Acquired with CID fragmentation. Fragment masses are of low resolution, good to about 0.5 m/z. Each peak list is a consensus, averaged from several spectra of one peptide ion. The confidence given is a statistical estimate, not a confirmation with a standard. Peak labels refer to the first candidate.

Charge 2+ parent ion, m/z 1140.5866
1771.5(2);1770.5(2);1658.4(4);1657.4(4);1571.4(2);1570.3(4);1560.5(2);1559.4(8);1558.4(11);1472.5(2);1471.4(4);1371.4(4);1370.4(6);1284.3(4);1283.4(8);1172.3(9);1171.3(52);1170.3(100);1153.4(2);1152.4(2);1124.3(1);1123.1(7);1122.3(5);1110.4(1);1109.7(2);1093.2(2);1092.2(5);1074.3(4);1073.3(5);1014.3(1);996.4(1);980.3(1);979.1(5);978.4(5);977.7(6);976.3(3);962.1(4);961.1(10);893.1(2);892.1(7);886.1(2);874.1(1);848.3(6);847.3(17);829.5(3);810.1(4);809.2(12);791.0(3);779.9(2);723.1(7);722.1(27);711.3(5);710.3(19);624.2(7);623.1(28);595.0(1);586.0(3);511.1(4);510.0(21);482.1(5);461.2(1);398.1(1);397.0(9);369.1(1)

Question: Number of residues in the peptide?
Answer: Residues: 20.

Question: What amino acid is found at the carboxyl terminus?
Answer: Residue: arginine (R).

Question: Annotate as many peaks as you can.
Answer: 710.3 (y5), 847.3 (y6), 976.3 (y7), 1073.3 (y8), 1170.3 (y9), 1283.4 (y10), 1370.4 (y11), 1471.4 (y12), 1558.4 (y13), 977.7 (y17²⁺), 397.0 (b4), 510.0 (b5), 623.1 (b6), 722.1 (b7), 809.2 (b8), 1110.4 (b11), 892.1 (b9-H2O), 482.1 (a5), 398.1 (b4 M+1), 511.1 (b5 M+1), 624.2 (b6 M+1), 711.3 (y5 M+1), 723.1 (b7 M+1), 810.1 (b8 M+1), 848.3 (y6 M+1), 1074.3 (y8 M+1), 1171.3 (y9 M+1), 1284.3 (y10 M+1), 1371.4 (y11 M+1), 1472.5 (y12 M+1), 1559.4 (y13 M+1)

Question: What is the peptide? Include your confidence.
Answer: Q[Gln->pyro-Glu]VDAIIVSTSLPPEHPFYQR - 99%

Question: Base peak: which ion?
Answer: The peak at m/z 1170.3 is y9: the last 9 residues (PPEHPFYQR), charge 1+.

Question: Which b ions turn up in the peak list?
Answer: b4, b5, b6, b7, b8 and b11.